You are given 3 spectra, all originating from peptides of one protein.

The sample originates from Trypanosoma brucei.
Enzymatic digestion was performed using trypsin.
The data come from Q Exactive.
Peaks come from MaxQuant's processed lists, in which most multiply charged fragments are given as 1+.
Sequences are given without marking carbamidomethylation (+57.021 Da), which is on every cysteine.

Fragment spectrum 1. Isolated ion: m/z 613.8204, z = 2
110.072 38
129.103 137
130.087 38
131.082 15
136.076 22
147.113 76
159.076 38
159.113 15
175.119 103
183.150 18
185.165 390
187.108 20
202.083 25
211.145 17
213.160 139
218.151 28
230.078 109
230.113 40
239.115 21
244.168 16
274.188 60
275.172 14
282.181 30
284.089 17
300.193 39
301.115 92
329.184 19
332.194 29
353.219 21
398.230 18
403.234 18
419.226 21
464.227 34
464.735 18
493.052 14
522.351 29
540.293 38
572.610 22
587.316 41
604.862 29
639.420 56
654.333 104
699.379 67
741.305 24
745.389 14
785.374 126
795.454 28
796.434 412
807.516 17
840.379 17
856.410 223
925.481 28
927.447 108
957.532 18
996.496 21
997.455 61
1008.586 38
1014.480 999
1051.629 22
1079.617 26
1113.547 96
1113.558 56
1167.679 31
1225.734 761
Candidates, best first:
1. IVSAAMNHEVR | 0.99
Labelled peaks: 110.072 imm(H); 131.082 internal SA-CO; 159.076 internal SA; 159.113 internal VS-CO; 175.119 y1; 185.165 a2; 187.108 internal VS; 213.160 b2; 230.113 internal SAA; 274.188 y2; 282.181 b3-H2O; 300.193 b3; 329.184 internal VSAA; 353.219 b4-H2O; 403.234 y3; 464.227 y8(2+); 540.293 y4; 654.333 y5; 785.374 y6; 856.410 y7; 927.447 y8; 997.455 y9-NH3; 1014.480 y9; 1113.547 y10

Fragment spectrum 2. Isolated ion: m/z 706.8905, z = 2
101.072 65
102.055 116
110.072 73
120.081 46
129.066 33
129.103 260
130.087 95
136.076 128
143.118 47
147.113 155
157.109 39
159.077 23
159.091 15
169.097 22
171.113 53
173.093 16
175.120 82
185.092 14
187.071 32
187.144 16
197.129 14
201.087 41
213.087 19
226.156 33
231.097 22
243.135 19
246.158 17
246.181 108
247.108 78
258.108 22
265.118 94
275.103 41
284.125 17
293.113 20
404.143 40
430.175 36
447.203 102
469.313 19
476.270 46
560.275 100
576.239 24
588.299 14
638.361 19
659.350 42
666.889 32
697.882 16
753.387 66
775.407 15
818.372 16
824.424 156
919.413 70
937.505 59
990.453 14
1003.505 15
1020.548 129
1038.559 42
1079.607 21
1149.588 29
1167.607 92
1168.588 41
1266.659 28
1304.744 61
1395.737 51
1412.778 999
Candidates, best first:
1. RPVVADDAITEVK | 0.99
Labelled peaks: 102.055 imm(E); 129.103 y1-H2O; 130.087 y1-NH3; 147.113 y1; 246.181 y2; 476.270 y4; 638.361 b6; 697.882 prec-H2O(2+); 753.387 b7; 775.407 y7; 824.424 b8; 937.505 b9; 1020.548 b10-H2O; 1038.559 b10; 1149.588 b11-H2O; 1167.607 b11; 1266.659 b12; 1412.778 prec

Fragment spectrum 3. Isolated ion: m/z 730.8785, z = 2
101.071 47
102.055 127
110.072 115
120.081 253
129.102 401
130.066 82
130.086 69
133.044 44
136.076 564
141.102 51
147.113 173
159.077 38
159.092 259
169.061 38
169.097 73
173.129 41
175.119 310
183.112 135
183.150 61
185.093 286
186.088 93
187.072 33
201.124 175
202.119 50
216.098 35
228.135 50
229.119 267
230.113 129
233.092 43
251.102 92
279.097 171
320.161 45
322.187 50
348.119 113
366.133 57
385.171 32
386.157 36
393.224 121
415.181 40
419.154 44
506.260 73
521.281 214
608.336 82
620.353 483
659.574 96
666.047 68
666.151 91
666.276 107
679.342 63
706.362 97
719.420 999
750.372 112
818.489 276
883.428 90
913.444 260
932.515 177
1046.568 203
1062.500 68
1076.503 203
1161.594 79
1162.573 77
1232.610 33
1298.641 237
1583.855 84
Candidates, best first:
1. LDADNNVVVQAFR | 0.99
Labelled peaks: 101.071 imm(Q); 120.081 imm(F); 159.077 internal DA-CO; 175.119 y1; 187.072 internal DA; 201.124 a2; 228.135 internal VQ; 229.119 b2; 322.187 y2; 393.224 y3; 415.181 b4; 521.281 y4; 620.353 y5; 719.420 y6; 818.489 y7; 1046.568 y9; 1161.594 y10

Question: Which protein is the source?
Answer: Uncharacterized protein (Tb07.26A24.470, Q57X86).

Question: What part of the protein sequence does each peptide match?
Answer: LDADNNVVVQAFR (35-47), RPVVADDAITEVK (365-377), IVSAAMNHEVR (599-609).

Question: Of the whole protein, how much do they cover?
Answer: Coverage 5% (37/698 residues).